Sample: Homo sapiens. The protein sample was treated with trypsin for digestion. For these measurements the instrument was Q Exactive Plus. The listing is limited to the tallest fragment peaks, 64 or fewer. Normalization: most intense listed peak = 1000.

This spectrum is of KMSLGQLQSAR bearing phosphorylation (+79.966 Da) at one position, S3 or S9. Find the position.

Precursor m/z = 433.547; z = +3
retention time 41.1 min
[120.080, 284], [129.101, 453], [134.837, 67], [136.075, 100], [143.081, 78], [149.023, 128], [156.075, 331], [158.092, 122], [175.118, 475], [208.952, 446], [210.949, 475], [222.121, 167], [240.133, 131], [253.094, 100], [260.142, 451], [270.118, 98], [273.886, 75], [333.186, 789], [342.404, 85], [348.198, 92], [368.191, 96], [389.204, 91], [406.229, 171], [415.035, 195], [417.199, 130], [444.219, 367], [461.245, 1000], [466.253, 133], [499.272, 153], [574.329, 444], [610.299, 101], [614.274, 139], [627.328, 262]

The peptide is KMS[+79.9663]LGQLQSAR, with the modification on S3. S3, not S9, is consistent with y3 at 333.186, y4 at 461.245 and y5 at 574.329.

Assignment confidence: high
Fragment assignments:
158.092 → y1-NH3
175.118 → y1
222.121 → y4-H2O 2+
260.142 → b2
333.186 → y3
444.219 → y4-NH3
461.245 → y4
499.272 → b5-H3PO4
574.329 → y5
627.328 → b6-H3PO4